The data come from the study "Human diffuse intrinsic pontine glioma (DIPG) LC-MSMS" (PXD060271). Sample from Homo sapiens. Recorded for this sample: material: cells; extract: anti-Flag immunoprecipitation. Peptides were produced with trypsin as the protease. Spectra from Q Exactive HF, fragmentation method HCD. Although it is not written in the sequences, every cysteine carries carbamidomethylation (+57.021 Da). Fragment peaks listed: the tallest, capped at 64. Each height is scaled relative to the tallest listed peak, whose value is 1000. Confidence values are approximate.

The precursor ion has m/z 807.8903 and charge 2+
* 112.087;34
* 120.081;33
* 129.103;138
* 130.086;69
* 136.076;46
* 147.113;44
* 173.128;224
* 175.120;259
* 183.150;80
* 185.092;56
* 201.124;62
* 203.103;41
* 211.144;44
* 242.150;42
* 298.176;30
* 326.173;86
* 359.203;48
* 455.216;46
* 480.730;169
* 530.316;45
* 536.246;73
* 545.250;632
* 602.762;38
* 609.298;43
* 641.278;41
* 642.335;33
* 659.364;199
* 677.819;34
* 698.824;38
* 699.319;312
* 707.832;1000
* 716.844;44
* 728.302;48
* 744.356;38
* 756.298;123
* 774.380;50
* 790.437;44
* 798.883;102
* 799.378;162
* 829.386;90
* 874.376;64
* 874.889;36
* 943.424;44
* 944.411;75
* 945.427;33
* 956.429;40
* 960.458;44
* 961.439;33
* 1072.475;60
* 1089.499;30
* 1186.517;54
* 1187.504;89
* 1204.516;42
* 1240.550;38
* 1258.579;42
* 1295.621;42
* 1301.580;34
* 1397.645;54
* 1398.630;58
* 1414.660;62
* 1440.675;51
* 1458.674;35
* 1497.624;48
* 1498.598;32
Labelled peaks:
y12^2	707.832
y9^2	545.250
y12-17^2	699.319
y1	175.120
a2	173.128
y5	659.364
y8^2	480.730
parent-17^2	799.378
parent-18^2	798.883
y10-17	1187.504
int(PLD)	326.173
int(IP-28)	183.150
y9-18^2	536.246
b2	201.124
y12	1414.660
y9-17	1072.475
y12-17	1397.645
y10-18	1186.517
b13	1440.675
y6	774.380
int(PLDE)	455.216
y4	530.316
y8	960.458
int(IP)	211.144
y8-17	943.424
y10	1204.516
int(PLDEGE)	641.278
b9	956.429
y10^2	602.762
y12-18^2	698.824
imm(R-17)	112.087
y5-17	642.335
y9	1089.499
b3	298.176
ID: SIPLDEGEDEAQRR
Match probability: 99%
Elemental formula: C65H107N21O27 | Error: +0.9 ppm | Bond coverage: 9 of 13 | Measured neutral mass: 1613.766 Da | Order not fixed by the main ion series: S1-I2, G7-E8, A11-R13